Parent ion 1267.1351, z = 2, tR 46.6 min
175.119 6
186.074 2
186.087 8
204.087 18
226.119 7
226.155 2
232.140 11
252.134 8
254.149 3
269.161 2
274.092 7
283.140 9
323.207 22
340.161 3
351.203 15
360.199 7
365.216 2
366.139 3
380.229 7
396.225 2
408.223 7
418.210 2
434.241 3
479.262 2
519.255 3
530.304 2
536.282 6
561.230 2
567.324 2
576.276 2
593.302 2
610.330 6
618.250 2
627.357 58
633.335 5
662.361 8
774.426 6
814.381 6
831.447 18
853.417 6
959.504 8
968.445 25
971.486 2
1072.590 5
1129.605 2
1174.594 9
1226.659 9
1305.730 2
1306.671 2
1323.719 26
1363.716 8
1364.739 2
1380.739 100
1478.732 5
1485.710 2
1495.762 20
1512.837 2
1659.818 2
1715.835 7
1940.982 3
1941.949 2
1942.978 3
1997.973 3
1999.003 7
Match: GQPGPVGPQGYN(deam)GPPGLQGFPGLQGR (prob. 0.99)
Error: +1.8 ppm; Intensity explained: 74%; Protein: Collagen alpha-2(IV) chain (COL4A2, P08572); Protein's organism: Homo sapiens; Observed mass: 2532.256 Da; Stretches of unproven order: G1-Q2, P5-V6, P8-Q9, G10-Y11, G22-L23
Marked peaks: 1380.739 = y14, 627.357 = y6, 1323.719 = y13, 1495.762 = y15, 831.447 = y8, 351.203 = internal-PGPV, 232.140 = y2, 1174.594 = y24++, 1226.659 = y12, 283.140 = b3, 252.134 = internal-PGP, 186.087 = b2, 1363.716 = y14-NH3, 959.504 = y9, 662.361 = y13++, 408.223 = internal-PGPVG, 360.199 = y3, 226.119 = internal-QP, 1715.835 = y17, 536.282 = b6, 610.330 = y6-NH3, 774.426 = y7, 175.119 = y1, 1478.732 = y15-NH3, 1072.590 = y10, 1997.973 = y20, 340.161 = b4, 519.255 = b6-NH3, 254.149 = internal-GPV, 1129.605 = y11, 530.304 = y5, 561.230 = internal-PQGYN(deam), 618.250 = internal-PQGYN(deam)G, 396.225 = internal-PGLQ, 593.302 = b7, 479.262 = internal-PVGPQ, 365.216 = internal-PPGL, 576.276 = b7-NH3

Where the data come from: Sample: Homo sapiens. Recorded for this sample: health: Merkel cell carcinoma; material: extracellular vesicles (exosomes) from cell culture; strain: MCC13. The digest was prepared with trypsin. Precursor fragmentation: HCD.